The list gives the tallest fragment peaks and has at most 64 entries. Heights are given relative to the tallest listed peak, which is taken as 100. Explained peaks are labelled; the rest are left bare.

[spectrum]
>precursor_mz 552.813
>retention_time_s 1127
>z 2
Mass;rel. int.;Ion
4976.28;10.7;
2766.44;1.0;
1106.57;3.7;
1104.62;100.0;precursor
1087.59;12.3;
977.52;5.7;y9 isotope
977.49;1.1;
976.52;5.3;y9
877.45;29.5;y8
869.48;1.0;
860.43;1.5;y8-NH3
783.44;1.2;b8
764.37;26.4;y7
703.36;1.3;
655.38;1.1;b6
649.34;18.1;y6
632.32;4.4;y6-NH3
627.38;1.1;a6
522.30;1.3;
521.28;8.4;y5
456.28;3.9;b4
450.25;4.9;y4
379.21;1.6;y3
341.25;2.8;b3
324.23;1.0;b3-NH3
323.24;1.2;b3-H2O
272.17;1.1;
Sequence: KVLDQAAGFR
Reliability: firm, 99%
Formula: C49H81N15O14
Explained intensity: 87%
Bonds covered: 8 of 9
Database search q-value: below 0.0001
From protein: Large ribosomal subunit protein bL20 (rplT, Q57AE2)
Residues: 16-25
Order taken from the database: F9-R10

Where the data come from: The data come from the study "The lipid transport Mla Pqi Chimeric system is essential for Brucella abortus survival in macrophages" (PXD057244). Taxon: Brucella abortus. Experimental condition: material: cell lysate; extract: Strep-tag affinity pull-down of MpcA (MagStrep XT beads). The enzyme used for digestion was trypsin. What were the spectra measured on? timsTOF Pro.